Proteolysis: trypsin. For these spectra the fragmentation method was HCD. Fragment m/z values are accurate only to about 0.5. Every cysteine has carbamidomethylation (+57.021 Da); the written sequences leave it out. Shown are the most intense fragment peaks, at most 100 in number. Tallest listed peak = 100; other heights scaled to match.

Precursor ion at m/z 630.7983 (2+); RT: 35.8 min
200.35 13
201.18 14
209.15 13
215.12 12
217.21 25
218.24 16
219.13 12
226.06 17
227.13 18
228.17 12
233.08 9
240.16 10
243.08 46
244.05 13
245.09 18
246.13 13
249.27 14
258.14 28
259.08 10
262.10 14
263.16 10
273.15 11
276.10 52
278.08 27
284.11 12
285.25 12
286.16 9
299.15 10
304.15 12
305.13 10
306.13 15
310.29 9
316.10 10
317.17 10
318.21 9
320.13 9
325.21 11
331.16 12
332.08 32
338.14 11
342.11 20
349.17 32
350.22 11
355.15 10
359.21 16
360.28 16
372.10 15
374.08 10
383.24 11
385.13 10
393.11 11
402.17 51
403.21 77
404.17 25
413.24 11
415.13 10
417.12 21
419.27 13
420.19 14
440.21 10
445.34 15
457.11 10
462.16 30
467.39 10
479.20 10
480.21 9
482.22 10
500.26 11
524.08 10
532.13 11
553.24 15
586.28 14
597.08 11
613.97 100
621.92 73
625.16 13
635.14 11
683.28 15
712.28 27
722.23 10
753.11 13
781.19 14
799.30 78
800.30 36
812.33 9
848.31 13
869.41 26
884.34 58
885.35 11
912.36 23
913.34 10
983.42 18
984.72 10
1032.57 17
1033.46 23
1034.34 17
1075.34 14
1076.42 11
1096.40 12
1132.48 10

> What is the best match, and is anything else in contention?
QGYISSYWEK, 99%

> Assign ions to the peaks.
276.10 (y2); 331.16 (b3-H2O); 332.08 (b3-NH3); 349.17 (b3); 350.22 (b3 isotope); 462.16 (y3 or b4); 621.92 (p-H2O++); 625.16 (y4); 712.28 (y5); 799.30 (y6); 800.30 (y6 isotope); 912.36 (y7); 913.34 (y7 isotope); 1096.40 (b9-H2O); 1132.48 (y9)

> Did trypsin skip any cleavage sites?
Missed cleavages: none.

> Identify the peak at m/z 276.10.
Identity of m/z 276.10: y2 - the last 2 residues (EK), charge 1+.

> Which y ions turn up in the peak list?
y2, y4, y5, y6, y7 and y9.